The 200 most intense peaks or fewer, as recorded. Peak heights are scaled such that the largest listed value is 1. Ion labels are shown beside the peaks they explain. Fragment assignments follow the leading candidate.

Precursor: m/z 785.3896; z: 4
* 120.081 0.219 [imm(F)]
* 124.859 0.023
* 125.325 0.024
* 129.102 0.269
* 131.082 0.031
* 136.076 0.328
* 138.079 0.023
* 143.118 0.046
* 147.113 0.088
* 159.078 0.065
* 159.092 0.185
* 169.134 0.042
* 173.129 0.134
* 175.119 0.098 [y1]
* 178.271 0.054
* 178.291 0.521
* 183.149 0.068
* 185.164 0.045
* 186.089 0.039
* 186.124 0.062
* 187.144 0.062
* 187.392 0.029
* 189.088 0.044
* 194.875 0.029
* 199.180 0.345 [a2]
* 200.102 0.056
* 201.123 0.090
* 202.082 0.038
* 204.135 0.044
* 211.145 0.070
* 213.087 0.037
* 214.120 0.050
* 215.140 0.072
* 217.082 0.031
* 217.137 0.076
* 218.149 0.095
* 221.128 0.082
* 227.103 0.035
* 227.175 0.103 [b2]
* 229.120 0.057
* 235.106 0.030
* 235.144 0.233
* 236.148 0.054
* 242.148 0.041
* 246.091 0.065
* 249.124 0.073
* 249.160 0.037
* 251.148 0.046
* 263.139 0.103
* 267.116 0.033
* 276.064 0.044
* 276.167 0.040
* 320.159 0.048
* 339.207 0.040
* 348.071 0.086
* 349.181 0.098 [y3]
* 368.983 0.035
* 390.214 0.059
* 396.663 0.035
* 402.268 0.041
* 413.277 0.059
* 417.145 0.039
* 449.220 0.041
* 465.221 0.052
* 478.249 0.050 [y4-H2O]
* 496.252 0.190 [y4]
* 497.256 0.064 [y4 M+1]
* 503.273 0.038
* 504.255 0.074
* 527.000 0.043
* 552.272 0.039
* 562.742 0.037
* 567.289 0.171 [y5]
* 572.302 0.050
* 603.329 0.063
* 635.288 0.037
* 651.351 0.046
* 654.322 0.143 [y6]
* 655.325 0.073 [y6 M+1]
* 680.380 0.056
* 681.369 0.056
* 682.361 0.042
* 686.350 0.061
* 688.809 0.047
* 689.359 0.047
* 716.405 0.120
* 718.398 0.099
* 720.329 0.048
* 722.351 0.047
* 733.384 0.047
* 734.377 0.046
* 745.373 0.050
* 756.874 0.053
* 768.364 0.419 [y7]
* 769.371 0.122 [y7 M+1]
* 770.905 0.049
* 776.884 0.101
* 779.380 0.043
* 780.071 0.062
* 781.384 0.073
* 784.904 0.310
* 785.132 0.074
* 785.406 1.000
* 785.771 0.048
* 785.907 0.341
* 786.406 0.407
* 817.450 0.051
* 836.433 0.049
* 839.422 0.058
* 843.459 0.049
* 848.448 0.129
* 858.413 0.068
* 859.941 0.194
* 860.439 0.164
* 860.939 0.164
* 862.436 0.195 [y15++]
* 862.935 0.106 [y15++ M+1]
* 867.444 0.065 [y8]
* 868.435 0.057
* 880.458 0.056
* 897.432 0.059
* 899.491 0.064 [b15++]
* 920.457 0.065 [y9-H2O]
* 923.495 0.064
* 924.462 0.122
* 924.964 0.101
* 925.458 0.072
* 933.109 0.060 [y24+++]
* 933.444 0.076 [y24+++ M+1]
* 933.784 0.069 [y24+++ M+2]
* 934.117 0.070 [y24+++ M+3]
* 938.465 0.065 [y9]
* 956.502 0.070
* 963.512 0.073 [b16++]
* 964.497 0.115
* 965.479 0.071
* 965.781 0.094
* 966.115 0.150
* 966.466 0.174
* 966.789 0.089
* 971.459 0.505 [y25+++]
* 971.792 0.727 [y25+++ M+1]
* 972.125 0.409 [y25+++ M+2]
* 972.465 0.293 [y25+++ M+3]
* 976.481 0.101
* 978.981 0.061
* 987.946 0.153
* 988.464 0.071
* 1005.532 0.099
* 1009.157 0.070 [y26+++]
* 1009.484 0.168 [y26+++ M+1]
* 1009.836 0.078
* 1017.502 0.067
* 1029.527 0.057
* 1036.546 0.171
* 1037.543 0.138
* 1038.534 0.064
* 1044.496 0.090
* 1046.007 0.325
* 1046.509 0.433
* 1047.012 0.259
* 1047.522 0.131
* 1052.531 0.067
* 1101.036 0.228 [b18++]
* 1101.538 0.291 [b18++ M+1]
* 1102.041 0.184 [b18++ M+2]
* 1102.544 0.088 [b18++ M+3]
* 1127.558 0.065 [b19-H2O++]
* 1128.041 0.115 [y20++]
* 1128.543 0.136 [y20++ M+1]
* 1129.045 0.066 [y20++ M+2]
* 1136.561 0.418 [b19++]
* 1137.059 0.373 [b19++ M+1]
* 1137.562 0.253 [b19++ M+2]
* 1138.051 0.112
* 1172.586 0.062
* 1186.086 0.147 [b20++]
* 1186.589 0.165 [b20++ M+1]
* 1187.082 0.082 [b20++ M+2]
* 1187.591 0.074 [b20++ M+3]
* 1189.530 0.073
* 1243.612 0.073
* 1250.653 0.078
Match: LIDC(+57.02)ILRDTAEDLRLQC(+57.02)DAVNSAFSSR
Reliability: secure, 99%
Molecular formula: C130H216N40O46S2
Calculated mass: 3137.5234 Da
From protein: Tektin-4 (Tekt4, Q149S1)
Protein positions: 281-307
Observed mass: 3137.529 Da
Order not fixed by the main ion series: C4-R7, D8-D12, L13-L15, C17-D18

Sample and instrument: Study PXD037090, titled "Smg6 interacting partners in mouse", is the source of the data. Organism: Mus musculus. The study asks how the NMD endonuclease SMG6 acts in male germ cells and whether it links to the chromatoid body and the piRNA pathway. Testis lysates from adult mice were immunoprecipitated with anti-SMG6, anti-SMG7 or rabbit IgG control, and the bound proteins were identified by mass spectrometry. Recorded for this sample: material: chromatoid body from testis; genotype: control (Smg6 floxed, Ngn3-Cre negative); extract: DDX4 immunoprecipitation (chromatoid body isolation). Protein digestion was performed with trypsin. For these measurements the instrument was LTQ Orbitrap Elite and fragmentation was done by HCD.